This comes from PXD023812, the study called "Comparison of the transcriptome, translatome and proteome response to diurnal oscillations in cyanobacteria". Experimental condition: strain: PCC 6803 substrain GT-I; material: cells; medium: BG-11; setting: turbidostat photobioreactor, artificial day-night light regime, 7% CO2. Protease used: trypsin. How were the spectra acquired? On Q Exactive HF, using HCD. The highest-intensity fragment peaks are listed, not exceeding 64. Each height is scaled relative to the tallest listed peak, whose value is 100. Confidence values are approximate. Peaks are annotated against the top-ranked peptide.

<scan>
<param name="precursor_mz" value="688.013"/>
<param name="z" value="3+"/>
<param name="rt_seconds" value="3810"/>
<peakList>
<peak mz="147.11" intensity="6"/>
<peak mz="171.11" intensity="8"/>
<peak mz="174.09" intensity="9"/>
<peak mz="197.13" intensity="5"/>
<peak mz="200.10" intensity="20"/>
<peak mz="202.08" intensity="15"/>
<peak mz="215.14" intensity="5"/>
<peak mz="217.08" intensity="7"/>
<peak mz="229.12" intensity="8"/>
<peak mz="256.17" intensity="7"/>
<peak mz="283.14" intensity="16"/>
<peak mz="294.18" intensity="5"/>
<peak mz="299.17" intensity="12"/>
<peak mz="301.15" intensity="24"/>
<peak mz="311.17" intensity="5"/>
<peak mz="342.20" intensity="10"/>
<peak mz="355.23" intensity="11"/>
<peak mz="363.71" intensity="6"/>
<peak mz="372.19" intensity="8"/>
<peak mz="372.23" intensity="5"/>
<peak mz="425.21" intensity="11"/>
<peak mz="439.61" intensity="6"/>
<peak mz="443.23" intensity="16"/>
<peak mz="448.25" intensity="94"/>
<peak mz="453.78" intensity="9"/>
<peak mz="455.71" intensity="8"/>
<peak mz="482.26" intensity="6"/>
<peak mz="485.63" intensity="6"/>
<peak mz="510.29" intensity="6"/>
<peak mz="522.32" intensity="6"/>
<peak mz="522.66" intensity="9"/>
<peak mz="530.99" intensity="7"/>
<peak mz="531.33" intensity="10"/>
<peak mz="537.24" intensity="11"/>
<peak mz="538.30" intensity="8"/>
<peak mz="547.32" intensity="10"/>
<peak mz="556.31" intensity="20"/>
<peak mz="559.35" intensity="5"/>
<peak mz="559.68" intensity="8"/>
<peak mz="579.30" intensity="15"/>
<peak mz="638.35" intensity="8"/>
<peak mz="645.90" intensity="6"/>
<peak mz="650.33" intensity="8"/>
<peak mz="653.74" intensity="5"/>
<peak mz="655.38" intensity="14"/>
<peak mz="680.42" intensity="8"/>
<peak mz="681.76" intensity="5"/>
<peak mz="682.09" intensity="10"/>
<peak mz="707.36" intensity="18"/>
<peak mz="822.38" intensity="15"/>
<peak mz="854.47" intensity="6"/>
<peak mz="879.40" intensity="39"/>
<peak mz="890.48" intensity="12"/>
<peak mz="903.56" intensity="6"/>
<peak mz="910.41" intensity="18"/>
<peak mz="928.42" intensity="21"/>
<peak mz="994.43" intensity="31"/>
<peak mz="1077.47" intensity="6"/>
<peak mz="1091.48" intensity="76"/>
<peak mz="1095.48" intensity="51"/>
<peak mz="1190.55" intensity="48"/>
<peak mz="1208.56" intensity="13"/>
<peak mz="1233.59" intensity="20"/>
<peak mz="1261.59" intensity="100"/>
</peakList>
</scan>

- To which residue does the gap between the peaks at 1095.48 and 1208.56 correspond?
  Subtraction gives 113.08, which matches the residue mass of leucine or isoleucine (L/I) (113.08).

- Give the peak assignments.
    147.11 y1
  294.18 y2
  448.25 y4
  579.30 y5
  650.33 y6
  707.36 y7
  822.38 y8
  879.40 y9
  994.43 y10
  1095.48 y11
  1208.56 y12
  202.08 b2
  301.15 b3
  372.19 b4
  443.23 b5
  556.31 b6
  655.38 b7
  854.47 b9
  1077.47 y11-H2O
  1190.55 y12-H2O
  283.14 b3-H2O
  425.21 b5-H2O
  538.30 b6-H2O
  638.35 b7-NH3
  174.09 a2
  171.11 int. VA
  197.13 int. IT-H2O
  200.10 int. AQ
  215.14 int. IT
  217.08 int. TN(deam)
  256.17 int. AAI
  299.17 int. VAQ
  355.23 int. VAAI

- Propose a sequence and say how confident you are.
  NSVAAIVAQITN(deam)GN(deam)GAMPGFK - very high

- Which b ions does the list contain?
  b2, b3, b4, b5, b6, b7 and b9.

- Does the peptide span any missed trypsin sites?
  No.

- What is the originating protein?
  Cytochrome c6 (petJ, P46445), residues 77 to 97.

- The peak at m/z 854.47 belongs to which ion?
  The ion b9 accounts for m/z 854.47: the first 9 residues (NSVAAIVAQ), charge 1+.